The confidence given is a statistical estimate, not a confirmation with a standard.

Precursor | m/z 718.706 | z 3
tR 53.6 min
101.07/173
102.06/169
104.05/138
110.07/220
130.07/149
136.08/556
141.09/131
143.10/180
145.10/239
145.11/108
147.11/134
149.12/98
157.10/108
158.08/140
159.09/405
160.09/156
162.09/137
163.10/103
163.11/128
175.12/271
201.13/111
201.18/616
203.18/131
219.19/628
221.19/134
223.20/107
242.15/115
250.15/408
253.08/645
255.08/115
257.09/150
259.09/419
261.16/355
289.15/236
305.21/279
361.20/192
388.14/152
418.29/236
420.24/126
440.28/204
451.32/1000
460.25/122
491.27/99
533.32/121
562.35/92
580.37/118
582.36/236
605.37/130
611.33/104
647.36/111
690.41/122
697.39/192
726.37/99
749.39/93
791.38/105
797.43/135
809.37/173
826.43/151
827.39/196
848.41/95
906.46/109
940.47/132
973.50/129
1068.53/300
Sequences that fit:
1) DRPIEESLQLFEDMK[iTRAQ8plex] | firm, 99%
Molecular formula: C87[13C]7H152N23[15N]O31S | Theoretical neutral mass: 2153.0981 Da | Share of listed intensity explained: 23% | Bonds covered: 8 of 14 | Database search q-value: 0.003 | Order not fixed by the main ion series: D1-S7
Fragment matches: 451.32 y1; 1068.53 b9; 582.36 y2; 827.39 b7; 697.39 y3; 101.07 Q immonium; 809.37 b7-18; 102.06 E immonium; 826.43 y4; 104.05 M immonium; 940.47 b8; 973.50 y5

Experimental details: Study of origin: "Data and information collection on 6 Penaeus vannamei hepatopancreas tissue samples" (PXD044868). The sample analysed here came from Penaeus vannamei. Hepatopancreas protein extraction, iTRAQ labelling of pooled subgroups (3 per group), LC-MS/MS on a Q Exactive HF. Experimental condition: material: hepatopancreas; treatment: white spot syndrome virus infection; time: 12 h post infection. Proteolysis: trypsin. Measurements were performed with Q Exactive HF as the instrument.